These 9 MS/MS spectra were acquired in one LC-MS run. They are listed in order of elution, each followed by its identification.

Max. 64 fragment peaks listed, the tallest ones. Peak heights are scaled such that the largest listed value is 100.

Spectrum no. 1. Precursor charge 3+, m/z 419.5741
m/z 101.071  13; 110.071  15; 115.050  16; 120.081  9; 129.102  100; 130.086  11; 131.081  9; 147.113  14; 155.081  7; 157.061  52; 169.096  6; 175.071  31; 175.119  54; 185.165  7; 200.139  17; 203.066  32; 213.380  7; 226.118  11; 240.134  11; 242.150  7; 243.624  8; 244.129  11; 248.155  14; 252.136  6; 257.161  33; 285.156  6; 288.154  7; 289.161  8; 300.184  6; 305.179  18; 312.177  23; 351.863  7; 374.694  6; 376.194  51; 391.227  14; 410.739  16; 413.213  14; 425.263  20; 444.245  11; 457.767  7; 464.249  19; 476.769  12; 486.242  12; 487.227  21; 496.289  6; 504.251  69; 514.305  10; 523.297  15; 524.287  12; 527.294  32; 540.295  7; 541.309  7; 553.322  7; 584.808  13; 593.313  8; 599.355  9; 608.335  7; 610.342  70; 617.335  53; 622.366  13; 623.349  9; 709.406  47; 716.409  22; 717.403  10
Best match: QKNVAVLQSNR
Confidence: 99%
Matched intensity: 37% | Protein match: chorismate mutase (SAMN05192540_0382, A0A1H4JHV5) | Residues: 307-317 | Residues whose order the peaks leave open: Q1-K2, N3-A5
Ions assigned: 175.12 (y1); 289.16 (y2); 376.19 (y3); 504.25 (y4); 617.34 (y5); 716.41 (y6); 257.16 (b2); 541.31 (b5); 486.24 (y4-H2O); 487.23 (y4-NH3); 243.62 (y4-H2O^2); 240.13 (b2-NH3); 120.08 (b2-H2O^2); 523.30 (b5-H2O); 524.29 (b5-NH3); 622.37 (b6-H2O); 623.35 (b6-NH3); 312.18 (b6-NH3^2); 101.07 (a1); 285.16 (int(NVA))
Likely co-fragmented peptide: SDTDKVGQIHR (3+, m/z 419.22): 203.07 (b2); 425.26 (y3); 553.32 (y4); 610.34 (y5); 709.41 (y6)

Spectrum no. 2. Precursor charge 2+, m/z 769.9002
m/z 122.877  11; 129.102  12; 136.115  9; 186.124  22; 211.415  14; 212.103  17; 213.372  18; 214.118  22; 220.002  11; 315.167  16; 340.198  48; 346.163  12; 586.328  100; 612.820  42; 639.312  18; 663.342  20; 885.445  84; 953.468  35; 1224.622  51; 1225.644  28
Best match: NVTPNKPSDPNSIR
Confidence: 90%
Matched intensity: 81% | Residues whose order the peaks leave open: N1-V2, P4-K6, P7-D9, P10-R14
Ions assigned: 586.33 (y5); 885.45 (y8); 1224.62 (y11); 612.82 (y11^2); 663.34 (y12^2); 214.12 (b2); 315.17 (b3); 953.47 (b9); 186.12 (a2); 212.10 (int(PN)); 340.20 (int(PNK)); 639.31 (int(PNKPSD))

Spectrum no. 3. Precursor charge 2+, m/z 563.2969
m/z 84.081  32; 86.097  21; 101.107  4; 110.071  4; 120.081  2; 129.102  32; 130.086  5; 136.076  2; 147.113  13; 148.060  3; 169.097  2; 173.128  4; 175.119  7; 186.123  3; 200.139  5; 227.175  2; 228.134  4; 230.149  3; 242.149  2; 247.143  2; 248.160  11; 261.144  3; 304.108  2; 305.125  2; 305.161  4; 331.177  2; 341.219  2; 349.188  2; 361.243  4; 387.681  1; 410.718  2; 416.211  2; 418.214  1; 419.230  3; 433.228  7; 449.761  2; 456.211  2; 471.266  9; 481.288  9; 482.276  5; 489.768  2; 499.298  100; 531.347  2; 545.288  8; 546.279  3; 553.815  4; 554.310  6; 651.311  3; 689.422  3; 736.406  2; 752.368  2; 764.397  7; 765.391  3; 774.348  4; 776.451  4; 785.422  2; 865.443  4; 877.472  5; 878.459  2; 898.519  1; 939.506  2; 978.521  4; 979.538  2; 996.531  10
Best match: TKDHAAQLLE
Confidence: 90%
Matched intensity: 23% | Residues whose order the peaks leave open: T1-K2, D3-Q7
Ions assigned: 148.06 (y1); 261.14 (y2); 230.15 (b2); 752.37 (b7); 865.44 (b8); 433.23 (b8^2); 978.52 (b9); 489.77 (b9^2); 764.40 (y7-NH3); 84.08 (immonium K-NH3); 86.10 (immonium L/I); 101.11 (immonium K); 110.07 (immonium H)
Likely co-fragmented peptide: KGYSGTGILTK (2+, m/z 562.82): 147.11 (y1); 186.12 (b2); 248.16 (y2); 349.19 (b3); 361.24 (y3); 531.35 (y5); 651.31 (b7); 776.45 (y8); 877.47 (b9); 939.51 (y9); 996.53 (y10)

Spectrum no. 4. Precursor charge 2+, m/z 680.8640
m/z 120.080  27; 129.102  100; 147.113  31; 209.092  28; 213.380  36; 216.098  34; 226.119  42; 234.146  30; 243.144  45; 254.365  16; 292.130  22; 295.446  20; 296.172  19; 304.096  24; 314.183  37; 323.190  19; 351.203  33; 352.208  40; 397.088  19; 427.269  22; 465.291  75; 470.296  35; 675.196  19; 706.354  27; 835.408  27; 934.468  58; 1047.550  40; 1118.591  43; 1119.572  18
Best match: NKAIVEGANMVSK
Confidence: 99%
Matched intensity: 53% | Protein match: Large ribosomal subunit protein uL24 (rplX, A0A1H4NA00) | Residues: 34-46 | Residues whose order the peaks leave open: N1-K2, G7-V11
Ions assigned: 147.11 (y1); 234.15 (y2); 706.35 (y7); 835.41 (y8); 934.47 (y9); 1047.55 (y10); 1118.59 (y11); 243.14 (b2); 314.18 (b3); 427.27 (b4); 129.10 (y1-H2O); 226.12 (b2-NH3); 296.17 (b3-H2O)

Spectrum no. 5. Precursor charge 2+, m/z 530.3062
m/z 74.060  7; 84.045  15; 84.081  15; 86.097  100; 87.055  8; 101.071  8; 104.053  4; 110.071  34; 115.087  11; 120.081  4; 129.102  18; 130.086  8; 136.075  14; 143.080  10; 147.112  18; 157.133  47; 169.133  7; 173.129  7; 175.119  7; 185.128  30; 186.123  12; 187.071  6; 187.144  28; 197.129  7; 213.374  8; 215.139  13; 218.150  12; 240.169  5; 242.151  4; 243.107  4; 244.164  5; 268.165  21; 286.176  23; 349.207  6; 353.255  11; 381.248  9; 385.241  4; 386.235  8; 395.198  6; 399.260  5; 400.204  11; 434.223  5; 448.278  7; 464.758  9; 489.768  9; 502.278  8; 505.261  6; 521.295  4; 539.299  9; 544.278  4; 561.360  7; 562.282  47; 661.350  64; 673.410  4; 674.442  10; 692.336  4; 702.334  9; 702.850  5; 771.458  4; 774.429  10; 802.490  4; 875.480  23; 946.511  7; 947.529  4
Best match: IATIVGASEAK
Confidence: 99%
Matched intensity: 66% | Residues whose order the peaks leave open: S8-E9
Ions assigned: 147.11 (y1); 218.15 (y2); 434.22 (y4); 505.26 (y5); 562.28 (y6); 661.35 (y7); 774.43 (y8); 875.48 (y9); 946.51 (y10); 185.13 (b2); 286.18 (b3); 399.26 (b4); 129.10 (y1-H2O); 130.09 (y1-NH3); 464.76 (y10-H2O^2); 268.17 (b3-H2O); 381.25 (b4-H2O); 157.13 (a2); 521.30 (precursor-H2O^2); 187.14 (int(TI-CO)); 197.13 (int(TI-H2O)); 215.14 (int(TI)); 385.24 (int(ATIV)); 74.06 (immonium T); 84.05 (immonium E-H2O); 84.08 (immonium K-NH3); 86.10 (immonium L/I)
Likely co-fragmented peptide: AANGAIIVTTK (2+, m/z 529.81): 143.08 (b2); 349.21 (y3); 448.28 (y4); 561.36 (y5); 674.44 (y6)

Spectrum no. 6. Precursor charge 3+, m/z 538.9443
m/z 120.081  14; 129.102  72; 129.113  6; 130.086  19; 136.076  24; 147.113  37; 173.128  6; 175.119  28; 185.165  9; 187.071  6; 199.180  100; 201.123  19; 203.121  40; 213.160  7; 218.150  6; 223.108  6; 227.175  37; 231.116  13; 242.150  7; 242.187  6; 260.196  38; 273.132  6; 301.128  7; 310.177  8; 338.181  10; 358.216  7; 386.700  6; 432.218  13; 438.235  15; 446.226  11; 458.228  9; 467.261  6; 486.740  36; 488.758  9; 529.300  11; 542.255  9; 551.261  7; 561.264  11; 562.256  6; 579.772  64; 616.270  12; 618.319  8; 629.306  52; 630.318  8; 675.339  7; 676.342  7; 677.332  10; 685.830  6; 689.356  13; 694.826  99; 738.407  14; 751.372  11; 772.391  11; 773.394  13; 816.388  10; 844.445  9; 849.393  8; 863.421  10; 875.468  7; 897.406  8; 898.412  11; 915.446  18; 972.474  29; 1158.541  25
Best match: LIMVGEGPEKEGAER
Confidence: 99%
Matched intensity: 55% | Protein match: N-acetyl-alpha-D-glucosaminyl L-malate synthase BshA (bshA, A0ABU7IW08) | Residues: 231-245 | Residues whose order the peaks leave open: P8-E9, G12-E14
Ions assigned: 175.12 (y1); 432.22 (y4); 561.26 (y5); 689.36 (y6); 915.45 (y8); 458.23 (y8^2); 972.47 (y9); 486.74 (y9^2); 551.26 (y10^2); 1158.54 (y11); 579.77 (y11^2); 629.31 (y12^2); 694.83 (y13^2); 751.37 (y14^2); 227.18 (b2); 358.22 (b3); 542.26 (y10-H2O^2); 199.18 (a2); 187.07 (int(GE)); 203.12 (int(MV-CO)); 231.12 (int(MV)); 129.11 (immonium R)

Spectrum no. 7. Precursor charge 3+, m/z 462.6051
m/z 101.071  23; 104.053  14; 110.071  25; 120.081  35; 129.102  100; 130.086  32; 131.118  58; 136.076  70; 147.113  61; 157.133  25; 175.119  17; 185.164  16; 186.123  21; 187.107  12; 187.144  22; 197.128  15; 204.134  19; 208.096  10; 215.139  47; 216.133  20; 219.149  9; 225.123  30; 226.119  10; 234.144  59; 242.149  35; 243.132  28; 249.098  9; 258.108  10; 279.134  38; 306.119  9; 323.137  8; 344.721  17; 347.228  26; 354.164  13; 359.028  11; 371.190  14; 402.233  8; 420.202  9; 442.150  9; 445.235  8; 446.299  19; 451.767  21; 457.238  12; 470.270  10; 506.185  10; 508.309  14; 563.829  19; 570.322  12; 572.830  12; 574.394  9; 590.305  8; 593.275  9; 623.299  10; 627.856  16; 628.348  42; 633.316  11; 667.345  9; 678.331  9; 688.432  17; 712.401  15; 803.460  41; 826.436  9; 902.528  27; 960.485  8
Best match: LQELVDNKVISK
Confidence: 99%
Matched intensity: 56% | Residues whose order the peaks leave open: L1-Q2
Ions assigned: 147.11 (y1); 234.14 (y2); 347.23 (y3); 446.30 (y4); 574.39 (y5); 688.43 (y6); 344.72 (y6^2); 803.46 (y7); 402.23 (y7^2); 902.53 (y8); 451.77 (y8^2); 508.31 (y9^2); 572.83 (y10^2); 242.15 (b2); 371.19 (b3); 129.10 (y1-H2O); 130.09 (y1-NH3); 216.13 (y2-H2O); 215.14 (y4-NH3^2); 563.83 (y10-H2O^2); 627.86 (y11-H2O^2); 628.35 (y11-NH3^2); 225.12 (b2-NH3); 354.16 (b3-NH3); 243.13 (int(EL)); 258.11 (int(QE)); 457.24 (int(VDNK)); 101.07 (immonium Q)

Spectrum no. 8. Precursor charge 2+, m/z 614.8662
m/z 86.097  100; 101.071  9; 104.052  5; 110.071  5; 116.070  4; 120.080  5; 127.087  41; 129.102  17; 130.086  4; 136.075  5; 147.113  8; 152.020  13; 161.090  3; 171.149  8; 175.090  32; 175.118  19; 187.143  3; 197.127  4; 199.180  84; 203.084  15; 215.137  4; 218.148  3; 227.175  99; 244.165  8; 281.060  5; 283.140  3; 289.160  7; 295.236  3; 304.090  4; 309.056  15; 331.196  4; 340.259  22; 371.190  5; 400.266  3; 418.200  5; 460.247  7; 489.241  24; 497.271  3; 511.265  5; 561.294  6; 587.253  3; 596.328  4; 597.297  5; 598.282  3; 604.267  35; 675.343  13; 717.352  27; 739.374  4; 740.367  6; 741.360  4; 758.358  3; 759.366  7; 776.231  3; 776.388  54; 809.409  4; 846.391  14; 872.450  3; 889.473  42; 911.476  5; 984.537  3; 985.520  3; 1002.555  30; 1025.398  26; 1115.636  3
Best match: ILIITNTNQAK
Confidence: 99%
Matched intensity: 57% | Residues whose order the peaks leave open: N8-Q9
Ions assigned: 147.11 (y1); 218.15 (y2); 460.25 (y4); 561.29 (y5); 675.34 (y6); 776.39 (y7); 889.47 (y8); 1002.56 (y9); 1115.64 (y10); 227.18 (b2); 340.26 (b3); 129.10 (y1-H2O); 130.09 (y1-NH3); 759.37 (y7-NH3); 872.45 (y8-NH3); 984.54 (y9-H2O); 985.52 (y9-NH3); 199.18 (a2); 187.14 (int(IT-CO)); 197.13 (int(IT-H2O)); 215.14 (int(IT)); 86.10 (immonium L/I); 101.07 (immonium Q)

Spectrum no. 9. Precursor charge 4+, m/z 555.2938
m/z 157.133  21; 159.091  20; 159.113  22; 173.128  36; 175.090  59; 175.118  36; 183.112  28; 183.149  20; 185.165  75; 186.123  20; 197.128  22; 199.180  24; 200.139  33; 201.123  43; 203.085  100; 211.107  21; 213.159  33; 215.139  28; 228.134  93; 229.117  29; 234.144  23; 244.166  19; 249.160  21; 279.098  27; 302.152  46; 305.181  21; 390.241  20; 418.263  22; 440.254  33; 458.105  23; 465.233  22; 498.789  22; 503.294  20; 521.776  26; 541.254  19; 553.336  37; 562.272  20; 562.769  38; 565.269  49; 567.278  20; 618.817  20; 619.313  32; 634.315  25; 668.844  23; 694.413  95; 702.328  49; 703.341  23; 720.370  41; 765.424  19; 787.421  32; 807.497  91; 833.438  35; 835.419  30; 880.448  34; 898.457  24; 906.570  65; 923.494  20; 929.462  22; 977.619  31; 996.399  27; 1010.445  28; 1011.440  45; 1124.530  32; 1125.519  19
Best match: YLKVDDTVEILNIHGEGFR
Confidence: 90%
Matched intensity: 14% | Protein match: DNA-binding response regulator, OmpR family, contains REC and winged-helix (WHTH) domain (SAMN05192540_3334, A0A1H4T1C9) | Residues: 211-229 | Residues whose order the peaks leave open: Y1-T7, V8-I10, N12-I13, G15-F18
Ions assigned: 175.12 (y1); 565.27 (y5); 702.33 (y6); 929.46 (y8); 465.23 (y8^2); 521.78 (y9^2); 835.42 (b7); 634.32 (y11-NH3^2); 898.46 (y16-H2O^2); 249.16 (a2)
Likely co-fragmented peptide: MAVIYLLASK (2+, m/z 554.83): 203.09 (b2); 234.14 (y2); 302.15 (b3); 305.18 (y3); 418.26 (y4); 694.41 (y6); 807.50 (y7); 906.57 (y8)

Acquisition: Sample organism: Maribacter sp. MAR_2009_72. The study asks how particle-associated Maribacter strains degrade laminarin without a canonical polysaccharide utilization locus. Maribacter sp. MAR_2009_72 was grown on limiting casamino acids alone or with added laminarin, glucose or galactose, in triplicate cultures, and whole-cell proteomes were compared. Experimental condition: strain: MAR_2009_72 (DSM 29384); material: cells; medium: HaHa_100V with 0.3 g/L casamino acids; treatment: galactose; dose: 2 g/L; time: harvest at OD600 0.25. Protease used: trypsin. Acquisition: HCD on Q Exactive HF.